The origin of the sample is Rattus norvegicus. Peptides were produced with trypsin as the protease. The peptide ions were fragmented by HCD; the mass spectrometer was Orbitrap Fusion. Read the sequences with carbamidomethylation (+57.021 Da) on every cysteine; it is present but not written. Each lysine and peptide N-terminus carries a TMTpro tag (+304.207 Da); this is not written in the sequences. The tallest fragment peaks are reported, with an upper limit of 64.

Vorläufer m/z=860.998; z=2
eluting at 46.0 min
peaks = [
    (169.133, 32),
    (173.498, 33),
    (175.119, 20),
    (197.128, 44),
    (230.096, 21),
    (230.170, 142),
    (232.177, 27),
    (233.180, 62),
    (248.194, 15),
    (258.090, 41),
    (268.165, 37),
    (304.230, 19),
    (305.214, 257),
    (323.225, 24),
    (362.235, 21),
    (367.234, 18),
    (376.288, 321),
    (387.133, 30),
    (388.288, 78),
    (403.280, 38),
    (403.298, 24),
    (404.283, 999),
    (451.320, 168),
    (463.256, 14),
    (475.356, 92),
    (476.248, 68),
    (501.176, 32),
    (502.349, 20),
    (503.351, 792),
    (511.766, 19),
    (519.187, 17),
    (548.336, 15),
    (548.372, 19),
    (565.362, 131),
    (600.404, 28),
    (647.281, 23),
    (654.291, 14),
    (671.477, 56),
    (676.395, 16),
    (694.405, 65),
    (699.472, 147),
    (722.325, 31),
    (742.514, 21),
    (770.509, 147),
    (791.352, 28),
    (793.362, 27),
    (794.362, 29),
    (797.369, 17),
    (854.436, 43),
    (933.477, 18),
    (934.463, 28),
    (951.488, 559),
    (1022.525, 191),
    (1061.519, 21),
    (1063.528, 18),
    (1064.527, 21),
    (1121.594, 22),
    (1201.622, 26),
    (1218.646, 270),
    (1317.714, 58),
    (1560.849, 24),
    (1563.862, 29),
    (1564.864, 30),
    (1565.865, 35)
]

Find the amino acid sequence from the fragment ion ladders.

Taking the precursor at m/z 860.998 with its charge of 2+, we get a neutral mass of 1719.981 Da.

y ladder, starting at 19.018 for water plus a proton, read from the C-terminus:
y1 451.320: +432.302 = K(+304.21)
y2 565.362: +114.042 = N
y3 694.405: +129.043 = E
y4 854.436: +160.031 = C(+57.02)
y5 951.488: +97.052 = P
y6 1022.525: +71.037 = A
y7 1121.594: +99.069 = V
y8 1218.646: +97.052 = P
y9 1317.714: +99.068 = V
Remainder from the last y ion to MH+: 403.27 = V with the terminal +304.21

We read the b series from the N-terminus, starting from a proton (1.007):
b1 404.283: +403.276 = V with the terminal +304.21
b2 503.351: +99.068 = V
b3 600.404: +97.053 = P
b4 699.472: +99.068 = V
b5 770.509: +71.037 = A

Match: VVPVAPCENK, calculated mass 1719.984 Da.

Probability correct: 99%
Fragment ions: 451.320 = y1, 565.362 = y2, 694.405 = y3, 854.436 = y4, 951.488 = y5, 476.248 = y5 2+, 1022.525 = y6, 511.766 = y6 2+, 1121.594 = y7, 1218.646 = y8, 1317.714 = y9, 404.283 = b1, 503.351 = b2, 600.404 = b3, 699.472 = b4, 770.509 = b5, 548.336 = y2-NH3, 676.395 = y3-H2O, 933.477 = y5-H2O, 934.463 = y5-NH3, 1201.622 = y8-NH3, 376.288 = a1, 475.356 = a2, 671.477 = a4, 742.514 = a5, 169.133 = VP-CO internal, 197.128 = VP internal, 230.096 = PC-CO internal, 258.090 = PC internal, 268.165 = PVA internal, 367.234 = VPVA internal, 387.133 = PCE internal, 501.176 = PCEN internal, 654.291 = PVAPCE internal, 305.214 = whole tag